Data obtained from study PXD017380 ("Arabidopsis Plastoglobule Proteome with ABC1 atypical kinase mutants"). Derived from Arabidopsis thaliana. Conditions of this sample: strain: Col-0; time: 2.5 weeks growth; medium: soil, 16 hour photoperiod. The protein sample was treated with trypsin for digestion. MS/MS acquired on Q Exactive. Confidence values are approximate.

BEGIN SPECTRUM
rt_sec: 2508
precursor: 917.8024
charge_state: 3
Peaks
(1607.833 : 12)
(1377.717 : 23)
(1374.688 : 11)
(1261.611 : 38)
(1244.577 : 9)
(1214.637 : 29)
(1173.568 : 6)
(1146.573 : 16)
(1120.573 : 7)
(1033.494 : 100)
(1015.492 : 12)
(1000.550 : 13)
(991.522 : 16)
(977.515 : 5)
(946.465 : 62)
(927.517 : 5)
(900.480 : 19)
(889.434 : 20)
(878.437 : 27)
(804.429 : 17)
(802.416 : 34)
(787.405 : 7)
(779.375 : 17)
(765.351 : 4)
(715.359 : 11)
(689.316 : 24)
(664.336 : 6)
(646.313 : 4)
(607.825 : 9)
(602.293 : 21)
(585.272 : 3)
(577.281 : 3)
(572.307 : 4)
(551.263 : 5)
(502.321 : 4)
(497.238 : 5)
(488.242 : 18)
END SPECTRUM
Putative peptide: PIDNGPPILPEAYLDISGSSINPSER
Certainty: strong
Bond coverage: 12 of 25; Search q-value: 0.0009; Residues whose order the peaks leave open: P1-G5, P6-I8, L9-A12, S20-I21, P23-R26
Interpreted peaks: y10 (1033.494), y9 (946.465), y12 (1261.611), y7 (802.416), b12 (1214.637), internal PEAYLD (689.316), b13 (1377.717), y5 (602.293), y8 (889.434), b9-NH3 (900.480), y4 (488.242), b8 (804.429), y11 (1146.573), y10-H2O (1015.492), y13 (1374.688), y12-NH3 (1244.577), b8-NH3 (787.405), b5 (497.238), y5-NH3 (585.272)